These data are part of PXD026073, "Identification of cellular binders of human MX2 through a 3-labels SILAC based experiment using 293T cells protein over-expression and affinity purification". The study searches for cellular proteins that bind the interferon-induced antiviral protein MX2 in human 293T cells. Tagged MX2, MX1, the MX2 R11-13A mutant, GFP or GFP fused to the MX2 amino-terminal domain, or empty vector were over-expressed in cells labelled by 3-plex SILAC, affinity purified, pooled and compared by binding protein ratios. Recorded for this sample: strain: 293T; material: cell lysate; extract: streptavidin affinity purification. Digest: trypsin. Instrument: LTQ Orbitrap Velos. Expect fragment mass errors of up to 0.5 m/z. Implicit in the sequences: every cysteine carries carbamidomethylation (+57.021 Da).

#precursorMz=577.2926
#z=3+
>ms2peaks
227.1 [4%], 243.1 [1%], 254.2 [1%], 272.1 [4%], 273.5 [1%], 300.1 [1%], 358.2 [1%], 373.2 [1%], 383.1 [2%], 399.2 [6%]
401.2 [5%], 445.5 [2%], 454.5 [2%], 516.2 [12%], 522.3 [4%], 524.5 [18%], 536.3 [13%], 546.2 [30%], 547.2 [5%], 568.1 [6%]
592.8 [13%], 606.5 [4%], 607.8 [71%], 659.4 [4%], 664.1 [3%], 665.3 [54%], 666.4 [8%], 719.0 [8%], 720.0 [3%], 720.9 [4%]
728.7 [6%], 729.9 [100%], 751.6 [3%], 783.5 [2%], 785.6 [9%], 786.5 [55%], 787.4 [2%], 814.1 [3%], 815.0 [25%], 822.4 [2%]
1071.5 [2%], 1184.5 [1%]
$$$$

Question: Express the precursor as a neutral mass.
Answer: 1728.856 Da, where the mass equals 3 times (m/z − 1.00728).

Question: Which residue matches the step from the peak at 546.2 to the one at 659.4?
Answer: A gap of 113.2 fits leucine or isoleucine (L/I), residue mass 113.1.

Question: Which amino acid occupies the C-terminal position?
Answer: R, that is, arginine.

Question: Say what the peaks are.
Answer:
272.1	b3
300.1	y2
399.2	y3
401.2	b4
516.2	b5
524.5	y12+++
536.3	b9++
546.2	y4
547.2	y4 13C
592.8	b10++
607.8	y9++
659.4	y5
665.3	y10++
720.9	y11-H2O++
729.9	y11++
786.5	y12++
815.0	y13++
822.4	y6
1071.5	b9
1184.5	b10

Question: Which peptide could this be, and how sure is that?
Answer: TGLEDPER(+10.01)YLFVDR(+10.01)
How sure: high